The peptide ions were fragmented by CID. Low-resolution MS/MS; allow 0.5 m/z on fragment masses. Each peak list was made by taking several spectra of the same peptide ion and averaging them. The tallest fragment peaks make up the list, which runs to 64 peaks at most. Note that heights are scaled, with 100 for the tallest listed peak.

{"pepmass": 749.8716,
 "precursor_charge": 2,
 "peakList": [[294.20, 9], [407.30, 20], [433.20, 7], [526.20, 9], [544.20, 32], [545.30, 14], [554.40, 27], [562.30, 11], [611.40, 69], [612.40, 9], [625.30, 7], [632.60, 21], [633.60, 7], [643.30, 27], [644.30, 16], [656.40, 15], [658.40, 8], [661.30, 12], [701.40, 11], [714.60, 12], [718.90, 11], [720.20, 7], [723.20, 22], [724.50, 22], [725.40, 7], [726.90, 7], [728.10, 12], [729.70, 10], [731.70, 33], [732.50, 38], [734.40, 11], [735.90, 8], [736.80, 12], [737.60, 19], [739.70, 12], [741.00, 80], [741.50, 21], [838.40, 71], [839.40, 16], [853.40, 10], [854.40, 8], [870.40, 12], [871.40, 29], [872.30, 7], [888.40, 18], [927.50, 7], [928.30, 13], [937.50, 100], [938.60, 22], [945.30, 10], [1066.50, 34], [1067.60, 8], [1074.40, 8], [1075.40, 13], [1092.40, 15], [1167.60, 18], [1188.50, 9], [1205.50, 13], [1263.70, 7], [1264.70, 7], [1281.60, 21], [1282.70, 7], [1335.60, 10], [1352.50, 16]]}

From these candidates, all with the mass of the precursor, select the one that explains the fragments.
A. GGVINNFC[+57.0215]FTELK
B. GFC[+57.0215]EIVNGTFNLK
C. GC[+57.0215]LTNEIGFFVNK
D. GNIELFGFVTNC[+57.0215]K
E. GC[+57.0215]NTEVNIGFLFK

The answer is GC[+57.0215]NTEVNIGFLFK, option E. Matched b and y ion counts: 2 for A, 1 for B, 3 for C, 2 for D and 18 for E.

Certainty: 99%
Explained peaks:
ion	m/z
y2	294.20
y3	407.30
b4	433.20
b5-H2O	544.20
b5-H2O M+1	545.30
y4	554.40
b5	562.30
y5	611.40
y5 M+1	612.40
b6-H2O	643.30
b6	661.30
y6	724.50
y6 M+1	725.40
p-H2O 2+	741.00
y7	838.40
y7 M+1	839.40
b8-H2O	870.40
b8-NH3	871.40
b8-NH3 M+1	872.30
b8	888.40
b9-H2O	927.50
b9-NH3	928.30
y8	937.50
y8 M+1	938.60
b9	945.30
y9	1066.50
y9 M+1	1067.60
b10-H2O	1074.40
b10-NH3	1075.40
b10	1092.40
y10	1167.60
b11-NH3	1188.50
b11	1205.50
y11-H2O	1263.70
y11	1281.60
y11 M+1	1282.70
b12-NH3	1335.60
b12	1352.50